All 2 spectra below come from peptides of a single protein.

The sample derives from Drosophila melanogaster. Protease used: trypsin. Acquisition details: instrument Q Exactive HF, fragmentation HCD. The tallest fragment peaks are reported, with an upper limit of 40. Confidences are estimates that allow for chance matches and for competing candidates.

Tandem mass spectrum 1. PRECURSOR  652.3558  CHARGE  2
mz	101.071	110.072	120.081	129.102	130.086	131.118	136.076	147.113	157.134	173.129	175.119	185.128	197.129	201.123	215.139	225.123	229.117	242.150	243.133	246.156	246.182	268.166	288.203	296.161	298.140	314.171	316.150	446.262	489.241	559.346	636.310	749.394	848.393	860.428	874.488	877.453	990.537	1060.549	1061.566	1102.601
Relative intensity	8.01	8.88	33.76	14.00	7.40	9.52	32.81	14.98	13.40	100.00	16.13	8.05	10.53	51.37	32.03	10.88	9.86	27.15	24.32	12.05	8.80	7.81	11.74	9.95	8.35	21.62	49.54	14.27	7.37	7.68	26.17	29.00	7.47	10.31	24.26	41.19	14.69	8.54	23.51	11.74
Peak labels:
175.119	y1
246.156	y2
489.241	y4
636.310	y5
749.394	y6
877.453	y7
990.537	y8
1061.566	y9
243.133	b2
314.171	b3
860.428	y7-NH3
225.123	b2-H2O
296.161	b3-H2O
215.139	a2
101.071	imm. Q
120.081	imm. F
First choice: ELAIQIFNEAR
Est. probability: 99%

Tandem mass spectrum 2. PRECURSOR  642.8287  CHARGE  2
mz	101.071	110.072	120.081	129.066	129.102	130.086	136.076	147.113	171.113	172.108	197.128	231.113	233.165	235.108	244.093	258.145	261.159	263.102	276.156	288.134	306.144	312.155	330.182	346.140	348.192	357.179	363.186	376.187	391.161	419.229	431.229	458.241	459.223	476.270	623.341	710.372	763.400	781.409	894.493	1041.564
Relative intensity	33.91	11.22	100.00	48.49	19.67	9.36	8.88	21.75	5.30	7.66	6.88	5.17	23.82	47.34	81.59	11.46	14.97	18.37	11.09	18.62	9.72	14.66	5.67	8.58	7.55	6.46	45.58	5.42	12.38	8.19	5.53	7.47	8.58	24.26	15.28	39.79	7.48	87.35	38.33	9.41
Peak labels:
147.113	y1
276.156	y2
363.186	y3
476.270	y4
623.341	y5
710.372	y6
781.409	y7
894.493	y8
1041.564	y9
129.066	b2
244.093	b3
391.161	b4
129.102	y1-H2O
130.086	y1-NH3
258.145	y2-H2O
763.400	y7-H2O
101.071	a2
233.165	int(FL-CO)
235.108	int(SF)
261.159	int(FL)
263.102	int(DF)
288.134	int(ASF-H2O)
306.144	int(ASF)
330.182	int(SFL-H2O)
348.192	int(SFL)
376.187	int(DFL)
419.229	int(FLAS)
120.081	imm. F
First choice: GADFLASFLSEK
Est. probability: 99%

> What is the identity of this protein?
ATP-dependent RNA helicase vasa (vas, P09052).

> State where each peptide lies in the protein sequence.
ELAIQIFNEAR (329-339), GADFLASFLSEK (501-512).

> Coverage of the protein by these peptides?
23 of 661 residues (3%).